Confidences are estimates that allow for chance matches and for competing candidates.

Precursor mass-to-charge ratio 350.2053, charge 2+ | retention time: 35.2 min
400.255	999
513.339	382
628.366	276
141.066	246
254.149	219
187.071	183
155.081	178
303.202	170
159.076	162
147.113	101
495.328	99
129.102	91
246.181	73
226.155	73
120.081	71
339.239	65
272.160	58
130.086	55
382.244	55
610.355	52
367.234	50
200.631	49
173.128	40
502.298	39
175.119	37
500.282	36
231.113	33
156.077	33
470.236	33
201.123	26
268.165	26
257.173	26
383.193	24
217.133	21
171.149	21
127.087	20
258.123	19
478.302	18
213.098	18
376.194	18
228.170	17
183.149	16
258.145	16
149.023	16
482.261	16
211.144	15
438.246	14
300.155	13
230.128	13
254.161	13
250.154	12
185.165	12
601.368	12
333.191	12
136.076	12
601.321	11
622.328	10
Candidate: ADLPGVK
Conf.: 0.99
PTMs: none
Theoretical neutral mass: 698.3963 Da
Error: -0.3 ppm
Share of listed intensity explained: 75%
Observed mass: 698.396 Da
Order not fixed by the main ion series: none
Identified fragments: 400.26 [y4], 513.34 [y5], 628.37 [y6], 254.15 [int(PGV)], 187.07 [b2], 155.08 [int(PG)], 303.20 [y3], 159.08 [a2], 147.11 [y1], 129.10 [y1-18], 246.18 [y2], 272.16 [a3], 130.09 [y1-17], 382.24 [y4-18], 610.36 [y6-18], 367.23 [int(LPGV)], 200.63 [y4^2+], 268.17 [int(LPG)], 257.17 [y5^2+], 383.19 [int(DLPG)], 127.09 [int(PG-28)], 228.17 [y2-18], 183.15 [int(LP-28)], 211.14 [int(LP)], 300.16 [b3]

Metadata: enzyme=trypsin. Instrument | Q Exactive HF.